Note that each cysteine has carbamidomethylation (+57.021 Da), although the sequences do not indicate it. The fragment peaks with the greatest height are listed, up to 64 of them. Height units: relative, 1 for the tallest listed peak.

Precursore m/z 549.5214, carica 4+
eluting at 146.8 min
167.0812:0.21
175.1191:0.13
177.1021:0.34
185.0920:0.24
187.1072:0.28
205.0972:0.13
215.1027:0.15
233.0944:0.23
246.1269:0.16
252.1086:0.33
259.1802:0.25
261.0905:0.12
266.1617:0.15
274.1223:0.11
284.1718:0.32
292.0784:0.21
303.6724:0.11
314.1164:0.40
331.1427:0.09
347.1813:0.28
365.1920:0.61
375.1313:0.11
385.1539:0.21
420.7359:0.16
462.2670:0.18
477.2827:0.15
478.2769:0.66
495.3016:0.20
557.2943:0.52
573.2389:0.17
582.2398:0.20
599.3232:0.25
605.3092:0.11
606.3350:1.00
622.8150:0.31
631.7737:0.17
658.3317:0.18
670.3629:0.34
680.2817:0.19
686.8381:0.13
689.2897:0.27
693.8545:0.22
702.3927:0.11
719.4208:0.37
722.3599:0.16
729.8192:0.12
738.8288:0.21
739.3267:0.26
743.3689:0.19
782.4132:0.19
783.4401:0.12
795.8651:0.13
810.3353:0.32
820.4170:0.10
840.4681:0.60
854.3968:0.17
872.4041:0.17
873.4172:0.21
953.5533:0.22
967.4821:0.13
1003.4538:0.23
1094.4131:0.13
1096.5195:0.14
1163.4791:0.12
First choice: HNILQIVDVCMESEKDHK
Estimated probability: 0.99
PTMs: only the fixed ones; Elemental formula: C92H151N27O31S2; Mass error: +2.5 ppm; Explained intensity: 50%; Backbone bonds with an ion: 12 of 17; Taxon: Homo sapiens; Measured neutral mass: 2194.056 Da
Fragment assignments:
167.0812:0.21 <?>
175.1191:0.13 <?>
177.1021:0.34 <?>
185.0920:0.24 <?>
187.1072:0.28 <internal VD-CO>
205.0972:0.13 <?>
215.1027:0.15 <internal VD>
233.0944:0.23 <internal ME-CO>
246.1269:0.16 <?>
252.1086:0.33 <b2+>
259.1802:0.25 <?>
261.0905:0.12 <internal ME>
266.1617:0.15 <y2-H2O+>
274.1223:0.11 <?>
284.1718:0.32 <y2+>
292.0784:0.21 <internal CM>
303.6724:0.11 <b5++>
314.1164:0.40 <?>
331.1427:0.09 <?>
347.1813:0.28 <b3-H2O+>
365.1920:0.61 <b3+>
375.1313:0.11 <internal DVC>
385.1539:0.21 <?>
420.7359:0.16 <?>
462.2670:0.18 <?>
477.2827:0.15 <?>
478.2769:0.66 <b4+>
495.3016:0.20 <?>
557.2943:0.52 <?>
573.2389:0.17 <y9-H2O++>
582.2398:0.20 <y9++>
599.3232:0.25 <?>
605.3092:0.11 <?>
606.3350:1.00 <b5+>
622.8150:0.31 <?>
631.7737:0.17 <y10++>
658.3317:0.18 <?>
670.3629:0.34 <?>
680.2817:0.19 <y11-H2O++>
686.8381:0.13 <?>
689.2897:0.27 <y11++>
693.8545:0.22 <?>
702.3927:0.11 <b6-NH3+>
719.4208:0.37 <b6+>
722.3599:0.16 <?>
729.8192:0.12 <y12-H2O++>
738.8288:0.21 <y12++>
739.3267:0.26 <y12++ isotope>
743.3689:0.19 <y6+>
782.4132:0.19 <?>
783.4401:0.12 <?>
795.8651:0.13 <?>
810.3353:0.32 <?>
820.4170:0.10 <?>
840.4681:0.60 <?>
854.3968:0.17 <y7-H2O+>
872.4041:0.17 <y7+>
873.4172:0.21 <?>
953.5533:0.22 <?>
967.4821:0.13 <?>
1003.4538:0.23 <y8+>
1094.4131:0.13 <?>
1096.5195:0.14 <?>
1163.4791:0.12 <y9+>

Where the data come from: The sample under study is from Homo sapiens. Recorded for this sample: strain: LoVo. Frag. method: HCD.